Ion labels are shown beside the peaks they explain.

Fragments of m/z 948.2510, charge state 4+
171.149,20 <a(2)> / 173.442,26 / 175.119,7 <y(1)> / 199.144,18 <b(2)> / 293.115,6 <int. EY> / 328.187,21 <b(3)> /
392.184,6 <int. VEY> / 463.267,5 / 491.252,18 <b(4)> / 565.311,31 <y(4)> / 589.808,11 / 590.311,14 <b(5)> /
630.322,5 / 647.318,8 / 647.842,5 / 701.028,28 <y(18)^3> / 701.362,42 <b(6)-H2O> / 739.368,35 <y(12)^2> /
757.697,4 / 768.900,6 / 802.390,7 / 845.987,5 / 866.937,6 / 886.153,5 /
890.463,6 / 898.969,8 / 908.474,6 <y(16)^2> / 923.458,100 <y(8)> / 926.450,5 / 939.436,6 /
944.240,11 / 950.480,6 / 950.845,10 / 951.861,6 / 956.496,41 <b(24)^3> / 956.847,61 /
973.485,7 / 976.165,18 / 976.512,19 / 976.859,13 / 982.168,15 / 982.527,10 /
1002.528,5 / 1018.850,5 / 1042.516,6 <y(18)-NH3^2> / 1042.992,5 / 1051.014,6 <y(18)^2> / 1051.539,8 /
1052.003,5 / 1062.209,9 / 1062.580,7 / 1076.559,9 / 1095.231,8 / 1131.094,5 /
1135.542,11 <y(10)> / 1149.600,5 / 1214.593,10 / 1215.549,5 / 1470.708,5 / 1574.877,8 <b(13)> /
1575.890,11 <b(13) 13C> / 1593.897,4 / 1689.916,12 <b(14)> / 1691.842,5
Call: VVEYVEKPVIVYRDREVAPAWRPN[Deamidated]GSVDVQYR
Reliability: good
Competing matches: none in contention
Modifications: deamidation on N24
Molecular formula: C172H265N47O50
Theoretical neutral mass: 3788.9638 Da
Cleavages seen: 12 of 31
Neutral mass: 3788.975 Da

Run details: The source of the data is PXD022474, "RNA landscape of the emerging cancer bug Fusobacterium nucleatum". Biological source: Fusobacterium nucleatum subsp. nucleatum ATCC 23726. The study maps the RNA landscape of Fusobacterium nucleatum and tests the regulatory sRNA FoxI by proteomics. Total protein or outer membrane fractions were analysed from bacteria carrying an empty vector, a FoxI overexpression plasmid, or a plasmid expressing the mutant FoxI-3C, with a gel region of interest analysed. Conditions of this sample: strain: ATCC 23726. Proteins were digested with trypsin. Instrument: Orbitrap Fusion; fragmentation: HCD.